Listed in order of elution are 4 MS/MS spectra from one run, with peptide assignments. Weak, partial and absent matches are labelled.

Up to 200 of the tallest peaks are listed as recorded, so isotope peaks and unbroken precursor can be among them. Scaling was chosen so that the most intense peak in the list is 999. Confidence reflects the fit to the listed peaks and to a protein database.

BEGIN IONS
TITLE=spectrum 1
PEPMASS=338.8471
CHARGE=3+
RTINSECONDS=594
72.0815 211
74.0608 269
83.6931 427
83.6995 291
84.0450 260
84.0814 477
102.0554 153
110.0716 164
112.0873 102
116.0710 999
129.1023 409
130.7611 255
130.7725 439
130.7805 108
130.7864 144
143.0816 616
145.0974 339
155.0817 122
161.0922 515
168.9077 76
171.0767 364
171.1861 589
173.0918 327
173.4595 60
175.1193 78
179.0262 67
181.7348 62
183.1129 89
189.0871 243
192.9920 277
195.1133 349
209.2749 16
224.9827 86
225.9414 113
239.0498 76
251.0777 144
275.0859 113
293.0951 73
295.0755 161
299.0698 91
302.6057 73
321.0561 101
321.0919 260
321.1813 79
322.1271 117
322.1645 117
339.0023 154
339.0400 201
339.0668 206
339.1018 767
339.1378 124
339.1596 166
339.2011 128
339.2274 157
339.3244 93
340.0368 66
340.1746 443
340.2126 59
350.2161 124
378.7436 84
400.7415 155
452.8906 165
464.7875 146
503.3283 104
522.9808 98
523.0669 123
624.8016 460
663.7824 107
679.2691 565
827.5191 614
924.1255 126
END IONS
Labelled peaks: no ion series assigned
Hits: none found
Observed mass: 1013.519 Da

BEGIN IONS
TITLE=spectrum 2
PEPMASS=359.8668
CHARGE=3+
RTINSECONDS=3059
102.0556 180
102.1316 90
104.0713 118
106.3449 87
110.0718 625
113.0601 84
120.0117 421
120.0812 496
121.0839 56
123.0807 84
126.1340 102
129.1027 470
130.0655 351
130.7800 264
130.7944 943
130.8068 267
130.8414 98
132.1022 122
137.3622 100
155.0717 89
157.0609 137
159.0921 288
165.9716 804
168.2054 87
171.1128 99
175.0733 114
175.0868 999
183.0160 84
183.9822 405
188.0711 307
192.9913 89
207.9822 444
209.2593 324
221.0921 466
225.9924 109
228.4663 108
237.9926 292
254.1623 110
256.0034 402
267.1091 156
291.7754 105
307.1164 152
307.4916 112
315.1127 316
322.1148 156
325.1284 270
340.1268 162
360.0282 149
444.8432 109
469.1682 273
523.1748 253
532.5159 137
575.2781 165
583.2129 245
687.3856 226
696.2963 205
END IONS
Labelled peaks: no ion series assigned
Hits: no peptide assigned
Observed mass: 1076.579 Da

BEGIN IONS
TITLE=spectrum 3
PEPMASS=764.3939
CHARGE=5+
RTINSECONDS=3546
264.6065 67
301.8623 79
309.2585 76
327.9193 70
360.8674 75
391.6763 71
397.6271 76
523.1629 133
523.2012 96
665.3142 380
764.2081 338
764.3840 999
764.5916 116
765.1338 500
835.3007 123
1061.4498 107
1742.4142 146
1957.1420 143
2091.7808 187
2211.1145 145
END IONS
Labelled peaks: no ion series assigned
Hits: unknown
Observed mass: 3816.933 Da

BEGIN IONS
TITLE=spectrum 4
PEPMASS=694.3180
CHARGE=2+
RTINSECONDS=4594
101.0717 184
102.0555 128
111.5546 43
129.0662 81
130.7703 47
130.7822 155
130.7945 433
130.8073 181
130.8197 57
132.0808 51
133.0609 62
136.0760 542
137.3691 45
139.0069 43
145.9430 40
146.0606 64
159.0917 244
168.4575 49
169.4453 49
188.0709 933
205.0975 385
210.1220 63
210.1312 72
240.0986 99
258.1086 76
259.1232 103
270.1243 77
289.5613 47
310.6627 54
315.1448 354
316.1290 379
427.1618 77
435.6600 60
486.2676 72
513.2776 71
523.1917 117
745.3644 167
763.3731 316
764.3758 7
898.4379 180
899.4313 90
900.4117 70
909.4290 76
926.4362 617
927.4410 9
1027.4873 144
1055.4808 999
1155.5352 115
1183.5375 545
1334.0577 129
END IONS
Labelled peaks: y1 205.0975 | b4 486.2676 | b6 763.3731 | b7 926.4362 | b8 1055.4808 | b9 1183.5375 | y2-H2O 315.1448 | y2-NH3 316.1290 | b6-H2O 745.3644 | a1 102.0555 | a7 898.4379 | a8 1027.4873 | internal EQ-H2O 240.0986 | internal EQ 258.1086 | immonium Q 101.0717 | immonium Y 136.0760 | immonium W 159.0917 | b6 M+1 764.3758 | b7 M+1 927.4410
Hits: {"ESLRNYYEQW": "very likely"}
Theoretical neutral mass: 1386.6204 Da
From protein: Heterogeneous nuclear ribonucleoproteins A2/B1 (HNRNPA2B1, P22626)
Taxon: Homo sapiens
Observed mass: 1386.621 Da

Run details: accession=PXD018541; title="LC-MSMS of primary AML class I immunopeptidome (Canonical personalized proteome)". Sample organism: Homo sapiens. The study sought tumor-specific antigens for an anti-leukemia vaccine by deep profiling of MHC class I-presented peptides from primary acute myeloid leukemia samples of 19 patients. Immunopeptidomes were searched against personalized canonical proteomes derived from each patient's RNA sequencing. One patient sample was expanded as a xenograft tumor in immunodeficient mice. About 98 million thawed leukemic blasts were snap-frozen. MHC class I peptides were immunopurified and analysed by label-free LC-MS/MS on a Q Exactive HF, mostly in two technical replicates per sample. Sample details: material: leukemic blasts; clinical group: acute myeloid leukemia; extract: MHC class I peptides. The peptides were not produced by a protease digestion step. Analysis was carried out on Q Exactive HF.